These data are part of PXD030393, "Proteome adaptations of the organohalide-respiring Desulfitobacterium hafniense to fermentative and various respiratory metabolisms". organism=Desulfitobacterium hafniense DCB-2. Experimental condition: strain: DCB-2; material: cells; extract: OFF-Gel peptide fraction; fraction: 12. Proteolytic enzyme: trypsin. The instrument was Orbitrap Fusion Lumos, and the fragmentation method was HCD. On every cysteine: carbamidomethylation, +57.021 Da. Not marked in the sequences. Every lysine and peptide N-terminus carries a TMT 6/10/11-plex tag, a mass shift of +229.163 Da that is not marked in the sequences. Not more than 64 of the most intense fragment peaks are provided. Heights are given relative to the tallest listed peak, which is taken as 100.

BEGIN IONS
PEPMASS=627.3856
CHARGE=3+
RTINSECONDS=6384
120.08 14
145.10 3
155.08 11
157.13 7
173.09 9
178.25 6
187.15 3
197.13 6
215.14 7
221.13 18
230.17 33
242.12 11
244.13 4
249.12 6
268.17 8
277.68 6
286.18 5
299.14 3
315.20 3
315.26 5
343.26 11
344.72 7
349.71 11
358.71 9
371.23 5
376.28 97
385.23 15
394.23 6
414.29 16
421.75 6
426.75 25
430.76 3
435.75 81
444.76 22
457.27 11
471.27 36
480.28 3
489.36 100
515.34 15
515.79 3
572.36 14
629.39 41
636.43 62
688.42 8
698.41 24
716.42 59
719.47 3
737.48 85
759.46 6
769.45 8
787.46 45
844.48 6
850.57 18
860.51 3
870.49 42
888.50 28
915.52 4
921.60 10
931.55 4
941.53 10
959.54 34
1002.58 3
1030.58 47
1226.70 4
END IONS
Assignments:
- y1, 376.28
- y2, 489.36
- y3, 636.43
- y4, 737.48
- y5, 850.57
- y6, 921.60
- y14(2+), 769.45
- b1, 343.26
- b2, 414.29
- b3, 515.34
- b4, 572.36
- b5, 629.39
- b6, 716.42
- b7, 787.46
- b8, 888.50
- b9, 959.54
- b10, 1030.58
- y4-H2O, 719.47
- b6-H2O, 698.41
- b8-H2O, 870.49
- b9-H2O, 941.53
- b12-H2O, 1226.70
- a1, 315.26
- a6, 688.42
- a7, 759.46
- a8, 860.51
- a9, 931.55
- a10, 1002.58
- int(AT-CO), 145.10
- int(AT-H2O), 155.08
- int(AT), 173.09
- int(IT-CO), 187.15
- int(IT-H2O), 197.13
- int(IT), 215.14
- int(TF-CO), 221.13
- int(ATA), 244.13
- int(TF), 249.12
- int(AIT-H2O), 268.17
- int(AIT), 286.18
- Imm-F, 120.08
- intact tag, 230.17
Best hit: LATGGSATAAITFLK 99%
PTMs: only the fixed ones
Formula: C80[13C]8H148N18[15N]2O24
Calculated mass: 1879.1184 Da
Bonds covered: 14 of 14
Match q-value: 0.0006
From protein: Uracil phosphoribosyltransferase (upp, B8FZ68)
Position in protein: 134-148
Precursor neutral mass: 1879.135 Da
Order not fixed by the main ion series: none